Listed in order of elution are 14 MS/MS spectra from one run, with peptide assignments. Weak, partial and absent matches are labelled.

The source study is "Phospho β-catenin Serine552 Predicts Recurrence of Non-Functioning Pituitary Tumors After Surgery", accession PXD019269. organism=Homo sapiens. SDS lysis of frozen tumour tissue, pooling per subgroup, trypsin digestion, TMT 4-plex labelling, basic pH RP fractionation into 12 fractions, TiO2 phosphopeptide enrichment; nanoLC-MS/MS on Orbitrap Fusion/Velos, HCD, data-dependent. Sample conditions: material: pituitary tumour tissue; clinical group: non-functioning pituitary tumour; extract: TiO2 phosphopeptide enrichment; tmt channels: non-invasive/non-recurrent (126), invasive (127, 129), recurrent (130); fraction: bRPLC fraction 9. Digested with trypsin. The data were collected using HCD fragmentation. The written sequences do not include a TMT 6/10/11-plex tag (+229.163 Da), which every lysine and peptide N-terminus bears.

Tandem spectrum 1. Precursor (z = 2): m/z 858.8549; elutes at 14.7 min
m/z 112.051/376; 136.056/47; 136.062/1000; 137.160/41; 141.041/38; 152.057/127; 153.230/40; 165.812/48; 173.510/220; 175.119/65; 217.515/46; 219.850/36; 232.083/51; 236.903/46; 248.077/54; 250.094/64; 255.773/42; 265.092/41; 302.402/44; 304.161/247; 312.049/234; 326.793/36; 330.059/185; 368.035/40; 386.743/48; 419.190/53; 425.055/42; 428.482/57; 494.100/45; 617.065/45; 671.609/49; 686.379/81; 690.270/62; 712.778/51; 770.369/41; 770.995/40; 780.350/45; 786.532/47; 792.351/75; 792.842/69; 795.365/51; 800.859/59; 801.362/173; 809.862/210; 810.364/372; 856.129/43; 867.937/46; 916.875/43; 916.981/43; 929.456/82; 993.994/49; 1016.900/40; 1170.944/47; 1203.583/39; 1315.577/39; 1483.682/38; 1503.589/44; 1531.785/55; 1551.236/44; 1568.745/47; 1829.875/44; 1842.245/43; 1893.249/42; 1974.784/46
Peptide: ANRDQDSS(ph)DDER
Estimated confidence: 0.50
Competing matches: ANRDQDS(ph)SDDER (0.40)
The peaks do not settle the modification site.
Neutral mass: 1715.695 Da
Ions assigned for the leading candidate: y1 = 175.119 | y2 = 304.161 | y3 = 419.190 | b4 = 686.379 | y6-H3PO4 = 690.270 | precursor-H3PO4++ = 809.862 | precursor-H3PO4++ iso1 = 810.364 | b6 = 929.456 | b10-H3PO4 = 1315.577

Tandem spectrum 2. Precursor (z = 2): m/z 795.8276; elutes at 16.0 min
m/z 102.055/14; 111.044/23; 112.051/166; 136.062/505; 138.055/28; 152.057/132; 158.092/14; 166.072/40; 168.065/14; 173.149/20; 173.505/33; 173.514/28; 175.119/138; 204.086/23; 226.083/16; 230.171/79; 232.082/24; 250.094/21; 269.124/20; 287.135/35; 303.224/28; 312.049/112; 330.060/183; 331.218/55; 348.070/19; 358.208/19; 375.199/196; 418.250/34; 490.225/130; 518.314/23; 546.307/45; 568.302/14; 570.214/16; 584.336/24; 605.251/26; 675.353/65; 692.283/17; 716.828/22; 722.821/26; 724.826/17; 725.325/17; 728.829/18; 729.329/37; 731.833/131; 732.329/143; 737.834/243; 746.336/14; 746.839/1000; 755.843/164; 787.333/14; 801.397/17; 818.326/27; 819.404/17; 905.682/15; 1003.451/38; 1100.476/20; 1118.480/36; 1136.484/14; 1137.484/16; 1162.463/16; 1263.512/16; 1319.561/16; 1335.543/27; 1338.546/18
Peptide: TSQEGS(ph)SDDAER
Estimated confidence: 0.75
Competing matches: TSQEGSS(ph)DDAER (0.25)
The peaks do not settle the modification site.
Neutral mass: 1589.641 Da
Ions assigned for the leading candidate: immonium E = 102.055 | y1-NH3 = 158.092 | y1 = 175.119 | whole tag = 230.171 | y2-NH3 = 287.135 | a1 = 303.224 | b1 = 331.218 | y3 = 375.199 | b2 = 418.250 | y4 = 490.225 | a3 = 518.314 | b3 = 546.307 | y5 = 605.251 | b4 = 675.353 | y6 = 692.283 | precursor-H3PO4++ = 746.839 | b6-H3PO4 = 801.397 | y8-H3PO4 = 818.326 | b8-H3PO4 = 1003.451 | b9-H3PO4 = 1118.480 | y11-H3PO4 = 1162.463

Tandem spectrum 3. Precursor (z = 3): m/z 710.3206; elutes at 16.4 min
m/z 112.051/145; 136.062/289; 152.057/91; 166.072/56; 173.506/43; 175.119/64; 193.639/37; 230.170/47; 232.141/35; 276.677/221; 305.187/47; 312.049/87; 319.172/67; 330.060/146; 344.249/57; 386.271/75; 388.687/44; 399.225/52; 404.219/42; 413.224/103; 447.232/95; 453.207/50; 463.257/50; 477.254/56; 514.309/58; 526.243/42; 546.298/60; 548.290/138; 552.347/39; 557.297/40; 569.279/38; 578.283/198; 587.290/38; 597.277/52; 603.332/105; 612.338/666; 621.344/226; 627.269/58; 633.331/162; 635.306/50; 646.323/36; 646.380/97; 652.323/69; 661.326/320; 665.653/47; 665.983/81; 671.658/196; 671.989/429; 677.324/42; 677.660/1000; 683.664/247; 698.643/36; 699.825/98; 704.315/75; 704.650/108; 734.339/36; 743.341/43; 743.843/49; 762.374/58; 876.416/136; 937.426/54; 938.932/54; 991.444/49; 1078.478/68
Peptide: RPS(ph)GSEQSDNESVQSGR
Estimated confidence: 0.98
Competing matches: n/a
Mods: phosphorylation on S3
Neutral mass: 2127.940 Da
Ions assigned: y1 = 175.119 | b1++ = 193.639 | whole tag = 230.170 | y2 = 232.141 | b3-H3PO4++ = 276.677 | b4-H3PO4++ = 305.187 | y3 = 319.172 | b1 = 386.271 | b5-H2O++ = 388.687 | b6-H3PO4++ = 413.224 | y4 = 447.232 | b6-H2O++ = 453.207 | b7-H3PO4++ = 477.254 | b7++ = 526.243 | y5 = 546.298 | b3-H3PO4 = 552.347 | b9-H3PO4++ = 578.283 | b9++ = 627.269 | y6 = 633.331 | b10-H3PO4++ = 635.306 | precursor-H3PO4+++ = 677.660 | b11-H3PO4++ = 699.825 | precursor-H2O+++ = 704.315 | precursor-NH3+++ = 704.650 | b12-H3PO4++ = 743.341 | b12-H3PO4++ iso1 = 743.843 | y7 = 762.374 | y8 = 876.416 | y9 = 991.444 | y10 = 1078.478

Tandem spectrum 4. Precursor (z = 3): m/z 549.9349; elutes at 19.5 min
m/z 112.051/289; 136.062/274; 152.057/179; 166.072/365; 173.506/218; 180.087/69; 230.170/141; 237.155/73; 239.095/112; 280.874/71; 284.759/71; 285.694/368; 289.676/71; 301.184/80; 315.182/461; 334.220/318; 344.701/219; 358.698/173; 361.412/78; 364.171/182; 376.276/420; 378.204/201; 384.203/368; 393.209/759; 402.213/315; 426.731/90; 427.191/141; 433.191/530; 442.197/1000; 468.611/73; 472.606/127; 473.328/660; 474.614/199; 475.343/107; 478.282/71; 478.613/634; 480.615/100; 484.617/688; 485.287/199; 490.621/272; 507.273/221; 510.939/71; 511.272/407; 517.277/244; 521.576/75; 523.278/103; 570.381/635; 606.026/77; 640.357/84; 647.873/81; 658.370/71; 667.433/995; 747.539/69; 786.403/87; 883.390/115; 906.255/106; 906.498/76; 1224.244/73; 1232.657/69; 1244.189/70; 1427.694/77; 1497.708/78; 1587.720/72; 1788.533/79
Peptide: SRSS(ph)SS(ph)PPPK
Estimated confidence: 0.70
Competing matches: SRS(ph)SSS(ph)PPPK (0.20); S(ph)RSSSS(ph)PPPK (0.10)
The peaks do not settle the modification site.
Neutral mass: 1646.783 Da
Ions assigned for the leading candidate: whole tag = 230.170 | b2++ = 237.155 | y3++ = 285.694 | b4-H3PO4++ = 315.182 | y4++ = 334.220 | b5-H3PO4++ = 358.698 | b4++ = 364.171 | y1 = 376.276 | b6-H3PO4++ = 442.197 | y2 = 473.328 | precursor-H3PO4+++ = 517.277 | y3 = 570.381 | y4 = 667.433 | b6-H3PO4 = 883.390

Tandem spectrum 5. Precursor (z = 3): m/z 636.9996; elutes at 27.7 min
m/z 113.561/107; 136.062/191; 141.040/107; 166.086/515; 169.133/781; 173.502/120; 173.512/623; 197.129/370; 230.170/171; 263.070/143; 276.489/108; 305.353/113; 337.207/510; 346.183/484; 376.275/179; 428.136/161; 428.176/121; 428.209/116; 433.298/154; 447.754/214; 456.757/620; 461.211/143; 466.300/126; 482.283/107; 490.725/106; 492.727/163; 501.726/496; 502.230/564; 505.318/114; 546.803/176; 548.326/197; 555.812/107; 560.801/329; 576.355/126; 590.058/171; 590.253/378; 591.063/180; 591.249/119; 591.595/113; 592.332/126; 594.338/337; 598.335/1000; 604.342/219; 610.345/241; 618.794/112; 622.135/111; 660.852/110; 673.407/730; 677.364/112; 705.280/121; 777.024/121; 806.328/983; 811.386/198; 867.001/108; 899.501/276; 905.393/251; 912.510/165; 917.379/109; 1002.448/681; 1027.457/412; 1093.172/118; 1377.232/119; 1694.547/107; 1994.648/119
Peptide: RSPSVSS(ph)PEPAEK
Estimated confidence: 0.50
Competing matches: RSPSVS(ph)SPEPAEK (0.25); RS(ph)PSVSSPEPAEK (0.05); RSPS(ph)VSSPEPAEK (0.05)
The peaks do not settle the modification site.
Neutral mass: 1907.977 Da
Ions assigned for the leading candidate: whole tag = 230.170 | y4++ = 337.207 | y1 = 376.275 | b7-H3PO4++ = 456.757 | y2 = 505.318 | y3 = 576.355 | precursor-H3PO4+++ = 604.342 | b9++ = 618.794 | y4 = 673.407 | y6 = 899.501 | b7-H3PO4 = 912.510

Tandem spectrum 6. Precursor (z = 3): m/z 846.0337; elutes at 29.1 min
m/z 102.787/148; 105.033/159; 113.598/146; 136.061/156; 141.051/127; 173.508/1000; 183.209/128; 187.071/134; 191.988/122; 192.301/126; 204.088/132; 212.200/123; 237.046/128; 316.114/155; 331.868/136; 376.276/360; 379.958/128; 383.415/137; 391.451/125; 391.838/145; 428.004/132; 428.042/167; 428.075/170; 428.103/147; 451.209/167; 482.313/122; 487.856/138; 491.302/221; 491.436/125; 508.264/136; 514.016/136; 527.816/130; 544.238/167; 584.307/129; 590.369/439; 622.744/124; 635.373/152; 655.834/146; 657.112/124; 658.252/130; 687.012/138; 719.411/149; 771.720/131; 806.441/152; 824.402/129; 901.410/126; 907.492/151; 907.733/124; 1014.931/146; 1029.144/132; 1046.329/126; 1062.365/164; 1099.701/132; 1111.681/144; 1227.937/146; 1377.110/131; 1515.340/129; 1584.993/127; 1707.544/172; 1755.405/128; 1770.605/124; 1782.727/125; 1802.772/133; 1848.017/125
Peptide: SQEES(ph)EEGEEDATSEVDK
Estimated confidence: 0.70
Competing matches: S(ph)QEESEEGEEDATSEVDK (0.20)
The peaks do not settle the modification site.
Neutral mass: 2535.079 Da
Ions assigned for the leading candidate: y1 = 376.276 | y2 = 491.302 | y3 = 590.369 | y4 = 719.411 | y5 = 806.441 | b6-H3PO4 = 901.410 | y6 = 907.492

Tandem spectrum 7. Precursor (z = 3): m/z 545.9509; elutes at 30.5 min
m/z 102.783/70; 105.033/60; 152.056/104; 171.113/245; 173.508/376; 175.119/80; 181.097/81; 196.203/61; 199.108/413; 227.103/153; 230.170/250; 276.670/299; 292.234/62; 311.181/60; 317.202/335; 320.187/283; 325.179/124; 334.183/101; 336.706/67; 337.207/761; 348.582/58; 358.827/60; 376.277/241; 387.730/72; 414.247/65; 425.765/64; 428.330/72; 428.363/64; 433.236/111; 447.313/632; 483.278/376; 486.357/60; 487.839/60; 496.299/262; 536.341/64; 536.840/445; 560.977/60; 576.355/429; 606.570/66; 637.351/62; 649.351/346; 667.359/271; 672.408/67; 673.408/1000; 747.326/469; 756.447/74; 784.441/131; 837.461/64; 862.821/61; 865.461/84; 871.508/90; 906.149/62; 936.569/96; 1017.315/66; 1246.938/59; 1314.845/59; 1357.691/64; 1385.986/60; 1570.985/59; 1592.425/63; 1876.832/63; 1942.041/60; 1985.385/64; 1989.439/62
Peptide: SPS(ph)PSPTPEAK
Estimated confidence: 0.98
Competing matches: n/a
Mods: phosphorylation on S3
Neutral mass: 1634.831 Da
Ions assigned: int(PT-CO) = 171.113 | int(PT-H2O) = 181.097 | int(PT) = 199.108 | int(PE) = 227.103 | whole tag = 230.170 | b1 = 317.202 | y4++ = 337.207 | y1 = 376.277 | y5++ = 387.730 | y2 = 447.313 | b3-H3PO4 = 483.278 | y3 = 576.355 | b5-H3PO4 = 667.359 | y4 = 673.408 | b5-H2O = 747.326 | y5-H2O = 756.447 | b7-H3PO4 = 865.461 | y6 = 871.508

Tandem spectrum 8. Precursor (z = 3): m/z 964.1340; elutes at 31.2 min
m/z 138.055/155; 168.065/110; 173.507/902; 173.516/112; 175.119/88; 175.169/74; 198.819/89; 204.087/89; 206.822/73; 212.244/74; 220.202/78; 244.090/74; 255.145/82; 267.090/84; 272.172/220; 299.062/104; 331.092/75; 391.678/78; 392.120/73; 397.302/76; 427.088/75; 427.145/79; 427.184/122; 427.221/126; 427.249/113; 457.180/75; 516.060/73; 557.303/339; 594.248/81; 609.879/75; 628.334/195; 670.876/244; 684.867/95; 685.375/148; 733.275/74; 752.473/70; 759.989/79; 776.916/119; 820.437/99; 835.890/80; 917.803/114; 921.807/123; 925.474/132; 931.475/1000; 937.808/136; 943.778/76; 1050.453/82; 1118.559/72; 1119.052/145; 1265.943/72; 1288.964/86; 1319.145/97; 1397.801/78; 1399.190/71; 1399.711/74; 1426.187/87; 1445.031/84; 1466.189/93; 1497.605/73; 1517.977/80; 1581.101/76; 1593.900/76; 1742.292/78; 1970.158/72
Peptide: ATASPRPSSGNIPSSPTASGGGS(ph)PTSPR
Estimated confidence: 0.65
Competing matches: ATASPRPSSGNIPSSPTAS(ph)GGGSPTSPR (0.15)
The peaks do not settle the modification site.
Neutral mass: 2889.380 Da
Ions assigned for the leading candidate: y1 = 175.119 | y2-NH3 = 255.145 | y2 = 272.172 | y5 = 557.303 | b11++ = 628.334 | b12++ = 684.867 | b12++ iso1 = 685.375 | b14++ = 776.916 | b15++ = 820.437 | precursor-H3PO4+++ = 931.475 | b23-H3PO4++ = 1118.559 | b23-H3PO4++ iso1 = 1119.052

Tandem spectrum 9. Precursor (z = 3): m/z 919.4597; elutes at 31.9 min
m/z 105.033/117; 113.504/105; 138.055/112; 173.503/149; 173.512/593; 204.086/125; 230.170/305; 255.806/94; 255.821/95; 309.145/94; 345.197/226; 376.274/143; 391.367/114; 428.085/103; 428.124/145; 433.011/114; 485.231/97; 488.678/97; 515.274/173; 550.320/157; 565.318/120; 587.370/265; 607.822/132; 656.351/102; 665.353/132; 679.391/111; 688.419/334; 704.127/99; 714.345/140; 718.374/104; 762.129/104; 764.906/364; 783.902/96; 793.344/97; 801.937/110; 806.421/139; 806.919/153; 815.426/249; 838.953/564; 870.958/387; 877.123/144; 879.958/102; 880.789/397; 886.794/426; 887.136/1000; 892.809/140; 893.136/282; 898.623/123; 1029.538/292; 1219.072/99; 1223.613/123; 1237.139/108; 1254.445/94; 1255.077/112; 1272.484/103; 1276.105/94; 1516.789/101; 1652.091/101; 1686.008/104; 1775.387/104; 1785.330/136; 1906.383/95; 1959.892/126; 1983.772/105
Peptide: DS(ph)PSKSSAEAQTPEDTPNK
Estimated confidence: 0.30
Competing matches: DSPSKSS(ph)AEAQTPEDTPNK (0.25); DSPSKS(ph)SAEAQTPEDTPNK (0.20); DSPS(ph)KSSAEAQTPEDTPNK (0.15)
The peaks do not settle the modification site.
Neutral mass: 2755.357 Da
Ions assigned for the leading candidate: whole tag = 230.170 | b1 = 345.197 | y1 = 376.274 | y7++ = 515.274 | b7-H3PO4++ = 565.318 | y3 = 587.370 | y4 = 688.419 | b9++ = 714.345 | b11-H3PO4++ = 764.906 | b12-H3PO4++ = 815.426 | precursor-H3PO4+++ = 886.794 | precursor-H3PO4+++ iso1 = 887.136 | y7 = 1029.538

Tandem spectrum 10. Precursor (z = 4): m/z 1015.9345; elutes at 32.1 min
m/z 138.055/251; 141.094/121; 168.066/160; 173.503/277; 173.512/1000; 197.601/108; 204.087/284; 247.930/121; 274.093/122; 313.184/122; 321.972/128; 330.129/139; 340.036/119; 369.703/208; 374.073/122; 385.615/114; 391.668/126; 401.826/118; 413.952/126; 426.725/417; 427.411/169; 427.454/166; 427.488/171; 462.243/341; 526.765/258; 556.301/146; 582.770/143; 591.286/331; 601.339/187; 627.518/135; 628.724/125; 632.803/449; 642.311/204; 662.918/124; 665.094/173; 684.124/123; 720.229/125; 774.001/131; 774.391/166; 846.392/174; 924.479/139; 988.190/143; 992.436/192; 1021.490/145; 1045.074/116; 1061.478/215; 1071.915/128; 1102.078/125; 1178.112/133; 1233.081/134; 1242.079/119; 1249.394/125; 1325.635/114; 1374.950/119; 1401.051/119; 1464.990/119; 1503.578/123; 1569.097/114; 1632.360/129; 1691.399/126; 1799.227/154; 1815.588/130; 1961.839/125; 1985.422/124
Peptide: ELEHNAEETY(ph)GENDENTDDKNNDGEEQEVR
Estimated confidence: 0.40
Competing matches: ELEHNAEET(ph)YGENDENTDDKNNDGEEQEVR (0.15)
The peaks do not settle the modification site.
Neutral mass: 4059.709 Da
Ions assigned for the leading candidate: int(AEE) = 330.129 | b4++ = 369.703 | b5++ = 426.725 | b6++ = 462.243 | b7++ = 526.765 | b8-NH3++ = 582.770 | b8++ = 591.286 | b3 = 601.339 | b9-H2O++ = 632.803 | y7 = 846.392

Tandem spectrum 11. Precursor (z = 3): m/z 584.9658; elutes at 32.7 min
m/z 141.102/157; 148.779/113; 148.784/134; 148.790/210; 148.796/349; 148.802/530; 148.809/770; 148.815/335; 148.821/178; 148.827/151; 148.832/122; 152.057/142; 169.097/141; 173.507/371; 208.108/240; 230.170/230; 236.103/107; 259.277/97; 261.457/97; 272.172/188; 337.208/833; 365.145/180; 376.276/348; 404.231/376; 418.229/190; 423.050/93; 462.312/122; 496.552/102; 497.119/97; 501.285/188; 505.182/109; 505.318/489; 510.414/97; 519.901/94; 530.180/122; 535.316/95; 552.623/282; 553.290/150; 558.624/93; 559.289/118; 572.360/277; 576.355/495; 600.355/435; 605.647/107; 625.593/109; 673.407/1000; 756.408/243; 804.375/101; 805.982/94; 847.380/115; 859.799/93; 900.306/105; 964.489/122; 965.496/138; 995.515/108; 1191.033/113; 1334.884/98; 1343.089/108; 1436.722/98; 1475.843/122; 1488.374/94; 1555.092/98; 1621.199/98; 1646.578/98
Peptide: SPSVSS(ph)PEPAEK
Estimated confidence: 0.85
Competing matches: SPSVS(ph)SPEPAEK (0.15)
The peaks do not settle the modification site.
Mods: phosphorylation on S6
Neutral mass: 1751.876 Da
Ions assigned for the leading candidate: whole tag = 230.170 | y4++ = 337.208 | y1 = 376.276 | b3 = 501.285 | y2 = 505.318 | a4 = 572.360 | y3 = 576.355 | b4 = 600.355 | y4 = 673.407 | b6-H3PO4 = 756.408

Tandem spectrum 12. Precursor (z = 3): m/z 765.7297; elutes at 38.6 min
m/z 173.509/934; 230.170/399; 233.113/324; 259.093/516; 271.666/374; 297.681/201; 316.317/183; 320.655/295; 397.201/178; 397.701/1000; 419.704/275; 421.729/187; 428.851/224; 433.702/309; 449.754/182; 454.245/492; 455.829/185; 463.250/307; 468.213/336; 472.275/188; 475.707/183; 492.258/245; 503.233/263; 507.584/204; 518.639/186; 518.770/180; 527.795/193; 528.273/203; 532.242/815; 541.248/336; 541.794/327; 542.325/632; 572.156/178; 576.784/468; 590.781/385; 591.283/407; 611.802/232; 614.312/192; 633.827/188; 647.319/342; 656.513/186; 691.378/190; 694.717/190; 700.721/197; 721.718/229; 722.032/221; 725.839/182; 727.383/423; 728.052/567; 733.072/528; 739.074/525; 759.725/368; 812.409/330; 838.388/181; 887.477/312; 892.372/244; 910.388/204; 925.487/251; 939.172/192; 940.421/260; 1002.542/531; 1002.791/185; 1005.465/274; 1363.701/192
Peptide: SRS(ph)PESQVIGENTKQP
Estimated confidence: 0.80
Competing matches: S(ph)RSPESQVIGENTKQP (0.10)
The peaks do not settle the modification site.
Neutral mass: 2294.167 Da
Ions assigned for the leading candidate: whole tag = 230.170 | b3-H3PO4++ = 271.666 | b3++ = 320.655 | b5++ = 433.702 | b6-H2O++ = 468.213 | b7-H3PO4++ = 492.258 | b7-H2O++ = 532.242 | b7++ = 541.248 | b8-H3PO4++ = 541.794 | b3-H3PO4 = 542.325 | b8++ = 590.781 | b8++ iso1 = 591.283 | b9++ = 647.319 | precursor-H3PO4+++ = 733.072 | precursor-H2O+++ = 759.725 | y7 = 1002.542

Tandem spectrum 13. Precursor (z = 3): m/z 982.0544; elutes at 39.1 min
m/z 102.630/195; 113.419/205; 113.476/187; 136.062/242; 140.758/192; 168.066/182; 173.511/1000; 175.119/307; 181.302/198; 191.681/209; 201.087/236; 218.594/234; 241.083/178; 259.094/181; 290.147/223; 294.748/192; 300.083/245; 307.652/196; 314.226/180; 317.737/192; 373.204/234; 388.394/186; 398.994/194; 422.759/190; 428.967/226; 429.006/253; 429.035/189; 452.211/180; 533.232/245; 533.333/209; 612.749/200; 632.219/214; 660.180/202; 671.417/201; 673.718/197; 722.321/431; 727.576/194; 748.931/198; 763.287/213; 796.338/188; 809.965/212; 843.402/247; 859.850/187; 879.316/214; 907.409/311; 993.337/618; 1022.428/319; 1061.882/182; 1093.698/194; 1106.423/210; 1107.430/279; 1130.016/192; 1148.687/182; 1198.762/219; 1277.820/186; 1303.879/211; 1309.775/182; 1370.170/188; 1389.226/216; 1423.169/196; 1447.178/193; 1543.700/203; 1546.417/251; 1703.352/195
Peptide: M(ox)ESEGGADDSAEEGDLLDDDDNEDR
Estimated confidence: 0.90
Competing matches: n/a
Mods: oxidation on M1
Neutral mass: 2943.141 Da
Ions assigned: y1 = 175.119 | y2 = 290.147 | y4 = 533.232 | b4 = 722.321 | y6 = 763.287 | b7-CH4SO = 843.402 | b7 = 907.409 | y8 = 993.337 | b8 = 1022.428 | y9 = 1106.423 | y9 iso1 = 1107.430

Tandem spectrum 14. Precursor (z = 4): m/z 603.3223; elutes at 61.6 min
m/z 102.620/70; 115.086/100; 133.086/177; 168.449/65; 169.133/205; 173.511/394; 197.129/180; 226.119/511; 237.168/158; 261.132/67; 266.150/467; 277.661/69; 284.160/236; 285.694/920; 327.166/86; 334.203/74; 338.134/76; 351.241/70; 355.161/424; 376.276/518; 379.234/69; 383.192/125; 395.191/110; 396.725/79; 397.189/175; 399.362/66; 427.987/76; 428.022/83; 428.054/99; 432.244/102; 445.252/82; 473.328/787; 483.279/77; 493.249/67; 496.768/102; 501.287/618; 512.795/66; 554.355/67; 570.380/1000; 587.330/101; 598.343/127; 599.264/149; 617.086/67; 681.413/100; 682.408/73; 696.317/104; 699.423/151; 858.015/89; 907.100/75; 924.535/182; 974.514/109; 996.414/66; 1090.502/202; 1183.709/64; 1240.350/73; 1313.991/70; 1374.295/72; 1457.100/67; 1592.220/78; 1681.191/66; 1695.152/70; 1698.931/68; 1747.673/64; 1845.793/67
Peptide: STT(ph)PPPAEPVSLPQEPPK
Estimated confidence: 0.45
Competing matches: ST(ph)TPPPAEPVSLPQEPPK (0.30); S(ph)TTPPPAEPVSLPQEPPK (0.15)
The peaks do not settle the modification site.
Neutral mass: 2409.260 Da
Ions assigned for the leading candidate: int(PV-CO) = 169.133 | int(PV) = 197.129 | int(PQ) = 226.119 | y2++ = 237.168 | int(PPA) = 266.150 | int(PVS) = 284.160 | y3++ = 285.694 | int(PQE) = 355.161 | y1 = 376.276 | int(PPAE) = 395.191 | y2 = 473.328 | b3-H3PO4 = 501.287 | y3 = 570.380 | b4-H3PO4 = 598.343 | b3 = 599.264 | y4-H2O = 681.413 | b4 = 696.317 | y4 = 699.423 | y6 = 924.535 | b8 = 1090.502